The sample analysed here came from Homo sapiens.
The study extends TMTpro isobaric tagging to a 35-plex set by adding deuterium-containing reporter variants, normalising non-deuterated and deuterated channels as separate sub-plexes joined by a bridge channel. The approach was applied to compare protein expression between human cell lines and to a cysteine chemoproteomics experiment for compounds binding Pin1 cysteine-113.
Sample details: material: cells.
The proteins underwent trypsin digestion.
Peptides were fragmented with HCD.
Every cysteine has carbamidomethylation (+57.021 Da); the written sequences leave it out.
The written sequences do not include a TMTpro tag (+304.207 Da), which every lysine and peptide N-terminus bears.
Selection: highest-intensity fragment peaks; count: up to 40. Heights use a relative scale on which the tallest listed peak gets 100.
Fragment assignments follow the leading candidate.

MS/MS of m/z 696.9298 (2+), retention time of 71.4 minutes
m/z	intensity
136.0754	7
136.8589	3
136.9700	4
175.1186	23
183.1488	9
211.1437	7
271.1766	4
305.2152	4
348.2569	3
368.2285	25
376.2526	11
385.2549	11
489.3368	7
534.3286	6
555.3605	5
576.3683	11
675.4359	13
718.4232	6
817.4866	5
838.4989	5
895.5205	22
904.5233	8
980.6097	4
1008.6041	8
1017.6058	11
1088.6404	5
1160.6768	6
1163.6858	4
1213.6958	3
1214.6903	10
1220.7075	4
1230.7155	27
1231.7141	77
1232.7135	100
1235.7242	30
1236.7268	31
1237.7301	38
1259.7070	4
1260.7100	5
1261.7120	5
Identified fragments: y1 +R = 175.1186, y3 +PI = 385.2549, y5 +GL = 555.3605, y6 +Y = 718.4232, y7 +V = 817.4866, y8 +S = 904.5233, y9 +L = 1017.6058, b1 +A = 376.2526, b2 +L = 489.3368, b3 +S = 576.3683, b4 +V = 675.4359, b5 +Y = 838.4989, b6 +G = 895.5205, b7 +L = 1008.6041, y2-NH3 = 271.1766, y3-NH3 = 368.2285, a1 = 348.2569, a7 = 980.6097, imm. Y = 136.0754, whole tag = 305.2152
Proposed sequence: ALSVYGLPIR (secure, 99%)
PTMs: only the fixed ones | Elemental formula: C59[13C]7H110N14[15N]2O16 | Calculated mass: 1391.8461 Da | Backbone bonds with an ion: 8 of 9 | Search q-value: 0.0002 | From protein: Ribosomal oxygenase 1 (RIOX1, Q9H6W3) | Protein positions: 520-529 | Taxon: Homo sapiens | Neutral mass: 1391.845 Da | Order taken from the database: P8-I9